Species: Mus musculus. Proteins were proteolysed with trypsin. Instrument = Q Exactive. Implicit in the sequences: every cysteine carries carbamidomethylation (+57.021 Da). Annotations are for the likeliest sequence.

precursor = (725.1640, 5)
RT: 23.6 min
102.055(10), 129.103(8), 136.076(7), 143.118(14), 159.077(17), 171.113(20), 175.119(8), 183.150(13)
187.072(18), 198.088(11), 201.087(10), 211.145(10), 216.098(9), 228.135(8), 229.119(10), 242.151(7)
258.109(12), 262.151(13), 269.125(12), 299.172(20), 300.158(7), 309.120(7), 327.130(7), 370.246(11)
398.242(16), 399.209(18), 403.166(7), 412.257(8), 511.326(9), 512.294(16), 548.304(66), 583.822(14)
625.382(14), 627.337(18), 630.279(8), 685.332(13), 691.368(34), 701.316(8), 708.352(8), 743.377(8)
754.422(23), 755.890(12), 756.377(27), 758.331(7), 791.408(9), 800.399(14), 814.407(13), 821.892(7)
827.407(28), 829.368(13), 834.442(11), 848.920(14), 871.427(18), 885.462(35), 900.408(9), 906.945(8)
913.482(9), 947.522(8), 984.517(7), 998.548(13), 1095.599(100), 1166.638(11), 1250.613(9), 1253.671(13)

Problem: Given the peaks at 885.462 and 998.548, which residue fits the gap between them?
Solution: With a residue mass of 113.084, leucine or isoleucine (L/I) matches the gap of 113.086.

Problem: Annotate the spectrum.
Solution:
102.055,Imm-E
143.118,a2
159.077,int AS
171.113,b2
175.119,y1
183.150,int PL-CO
187.072,int AD
198.088,int GAS-H2O
201.087,int EA
211.145,int PL
216.098,int GAS
228.135,int AGV
229.119,int ID
242.151,b3
258.109,int AAD
262.151,y2
299.172,b4
300.158,int DAI
370.246,a5
398.242,b5
399.209,y3
403.166,int LCE
511.326,b6
512.294,y4
548.304,y9++
583.822,y10++
625.382,y5
627.337,y11++
691.368,y13++
754.422,y6
755.890,y14++
756.377,y22+++
791.408,y15++
800.399,b8
848.920,y16++
871.427,b17++
885.462,y7
906.945,b18++
913.482,b9
984.517,b10
998.548,y8
1095.599,y9
1166.638,y10
1253.671,y11

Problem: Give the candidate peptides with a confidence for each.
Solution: VAAGVLCELAQDKEAADAIDAEGASAPLMELLHSR
Confidence: very strong, 99%

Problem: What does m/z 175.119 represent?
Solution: m/z 175.119 is labelled y1, which refers to the last residue (R), charge 1+.

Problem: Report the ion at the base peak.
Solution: The m/z 1095.599 peak is y9, meaning the last 9 residues (PLMELLHSR), charge 1+.

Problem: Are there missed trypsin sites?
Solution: Cleavage did not occur after K13; the total is 1.

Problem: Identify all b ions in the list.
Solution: b2, b3, b4, b5, b6, b8, b9, b10, b17 and b18.